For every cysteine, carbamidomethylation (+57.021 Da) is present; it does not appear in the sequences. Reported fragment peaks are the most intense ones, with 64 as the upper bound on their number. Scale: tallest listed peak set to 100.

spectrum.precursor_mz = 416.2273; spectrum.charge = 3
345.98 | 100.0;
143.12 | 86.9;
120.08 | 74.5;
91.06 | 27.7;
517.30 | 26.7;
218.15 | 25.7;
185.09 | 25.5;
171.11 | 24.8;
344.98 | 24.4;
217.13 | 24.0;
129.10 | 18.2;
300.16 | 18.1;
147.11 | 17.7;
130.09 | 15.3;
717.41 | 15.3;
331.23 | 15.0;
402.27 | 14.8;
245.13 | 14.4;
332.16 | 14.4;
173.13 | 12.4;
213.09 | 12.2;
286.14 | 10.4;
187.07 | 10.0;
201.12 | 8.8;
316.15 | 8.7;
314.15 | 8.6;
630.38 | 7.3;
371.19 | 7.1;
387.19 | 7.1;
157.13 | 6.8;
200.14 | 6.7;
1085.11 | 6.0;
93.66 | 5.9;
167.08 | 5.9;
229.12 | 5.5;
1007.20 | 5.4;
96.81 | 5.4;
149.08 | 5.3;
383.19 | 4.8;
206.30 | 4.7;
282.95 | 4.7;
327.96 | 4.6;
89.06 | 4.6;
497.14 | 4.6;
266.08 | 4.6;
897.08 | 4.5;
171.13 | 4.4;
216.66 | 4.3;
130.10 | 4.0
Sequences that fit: {"GIDPFSLDALAK": "99%"}
Modifications: none | Elemental formula: C57H91N13O18 | Calculated monoisotopic mass: 1245.6605 Da | Mass error: -0.3 ppm | Share of listed intensity explained: 68% | Species: Mus musculus | Residues the ladder does not order: G1-I2
Fragment assignments: 120.08 [F immonium]; 129.10 [y1-H2O]; 130.09 [y1-NH3]; 143.12 [a2]; 147.11 [y1]; 171.11 [b2]; 185.09 [internal DP-CO]; 187.07 [internal DA]; 200.14 [y2-H2O]; 201.12 [y2-NH3]; 213.09 [internal DP]; 217.13 [internal PF-CO]; 218.15 [y2]; 229.12 [internal ID]; 245.13 [internal PF]; 286.14 [b3]; 300.16 [internal LDA]; 314.15 [internal PFS-H2O]; 316.15 [internal SLD]; 331.23 [y3]; 332.16 [internal PFS]; 371.19 [internal DALA]; 383.19 [b4]; 387.19 [internal SLDA]; 402.27 [y4]; 517.30 [y5]; 630.38 [y6]; 717.41 [y7]

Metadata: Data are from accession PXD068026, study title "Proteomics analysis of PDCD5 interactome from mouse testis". The biological source of the sample is Mus musculus. The study identifies proteins that interact with PDCD5 in mouse testis. PDCD5 was immunoprecipitated from wild type mouse testis and the co-purified proteins were identified by LC-MS/MS. PDCD5 immunoprecipitation from testis; SDS-PAGE, in-gel reduction, alkylation and trypsin digestion; C18 StageTip cleanup; nano-LC on 25 cm C18 column, 30 min gradient; Q Exactive Plus, HCD, data-dependent acquisition. Conditions of this sample: material: testis; genotype: wild type; extract: PDCD5 immunoprecipitate. Enzymatic digestion was performed using trypsin. Run on Q Exactive Plus. Fragment peaks have been charge-reduced to 1+ wherever their charge could be determined.